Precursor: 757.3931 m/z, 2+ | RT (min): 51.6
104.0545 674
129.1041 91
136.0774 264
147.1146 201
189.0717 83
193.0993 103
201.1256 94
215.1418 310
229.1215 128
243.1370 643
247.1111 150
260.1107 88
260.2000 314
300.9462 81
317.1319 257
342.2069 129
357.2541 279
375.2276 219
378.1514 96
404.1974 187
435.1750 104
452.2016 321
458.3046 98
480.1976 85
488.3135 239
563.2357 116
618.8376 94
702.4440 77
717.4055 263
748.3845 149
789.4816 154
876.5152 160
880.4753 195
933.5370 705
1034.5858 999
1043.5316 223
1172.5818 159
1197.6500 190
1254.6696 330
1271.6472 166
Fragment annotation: y10 = 1034.5858; y9 = 933.5370; Imm-M = 104.0545; y12 = 1254.6696; a5 = 452.2016; y2 = 260.2000; int. TI = 215.1418; Imm-Y = 136.0774; b4 = 317.1319; y4 = 488.3135; y3 = 375.2276; y1 = 147.1146; y11 = 1197.6500; y8 = 876.5152; y7 = 789.4816; parent-H2O++ = 748.3845; int. LD = 229.1215; b6-H2O = 563.2357; y12-H2O++ = 618.8376; int. LD-CO = 201.1256; y1-H2O = 129.1041; b3 = 260.1107; b5 = 480.1976; int. GM = 189.0717; y6 = 702.4440
Leading candidate: AGMGYTGSSTILDLK
Reliability: 0.99
Elemental formula: C65H108N16O23S | Calculated monoisotopic mass: 1512.7494 Da | Precursor mass error: +14.7 ppm | Bond coverage: 11 of 14 | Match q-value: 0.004 | Measured neutral mass: 1512.772 Da
Likely interfering peptide: IEVEYYGAMTPLK/2 at m/z 757.40, with b2 = 243.1370; b3 = 342.2069; y3 = 357.2541; y4 = 458.3046; y7 = 717.4055; y8 = 880.4753; y9 = 1043.5316; y10 = 1172.5818; y11 = 1271.6472

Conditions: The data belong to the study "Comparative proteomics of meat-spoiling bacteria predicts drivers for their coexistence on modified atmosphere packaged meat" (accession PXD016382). Conditions of this sample: material: bacterial cells; medium: meat simulation medium; time: exponential growth phase. Protease: trypsin. Fragment spectra were generated by HCD and measured on Q Exactive HF-X.